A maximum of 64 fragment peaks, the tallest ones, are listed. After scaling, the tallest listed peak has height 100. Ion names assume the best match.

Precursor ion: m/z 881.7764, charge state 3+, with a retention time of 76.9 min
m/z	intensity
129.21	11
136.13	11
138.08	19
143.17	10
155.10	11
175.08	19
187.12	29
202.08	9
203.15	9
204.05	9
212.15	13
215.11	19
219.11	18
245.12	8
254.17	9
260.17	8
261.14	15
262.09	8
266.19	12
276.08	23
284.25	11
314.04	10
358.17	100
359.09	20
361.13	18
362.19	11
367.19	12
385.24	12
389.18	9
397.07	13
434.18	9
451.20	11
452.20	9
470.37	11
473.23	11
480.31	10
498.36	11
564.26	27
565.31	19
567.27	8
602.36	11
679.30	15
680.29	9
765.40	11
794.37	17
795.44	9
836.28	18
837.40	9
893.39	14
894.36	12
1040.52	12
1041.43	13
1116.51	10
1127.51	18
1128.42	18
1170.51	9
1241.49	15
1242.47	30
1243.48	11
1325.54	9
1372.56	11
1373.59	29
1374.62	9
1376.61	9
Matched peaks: y2 204.05 | y3 261.14 | y4 358.17 | y5 473.23 | y6 602.36 | y7 765.40 | y8 836.28 | y13 1376.61 | b2 215.11 | b4 385.24 | b5 498.36 | b11 1170.51 | b4-H2O 367.19 | b5-H2O 480.31 | a2 or y2-NH3 187.12 | imm. Y 136.13 | y4 13C 359.09 | y8 13C 837.40
Peptide: TLLGIIDC(+57.02)VQGPPAMLQAYEDPGGK
Confidence: confident, 99%
Modifications: carbamidomethylation on C8; Chemical formula: C116H187N29O37S2; Theoretical neutral mass: 2642.3084 Da; Precursor error: -0.4 ppm; Backbone bonds with an ion: 12 of 24; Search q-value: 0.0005; Observed mass: 2642.307 Da

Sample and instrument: Source species: Homo sapiens. Sample conditions: run type: fraction series; strain: HCCLM3; material: cultured cells; health: hepatocellular carcinoma; medium: DMEM with 10% fetal bovine serum; extract: whole-cell lysate tryptic peptides, high-pH reversed-phase fractionated; fraction: 6. Digested with trypsin. Recorded with HCD fragmentation (instrument: Q Exactive HF). Fragments were measured at unit resolution, so match them within 0.5 m/z.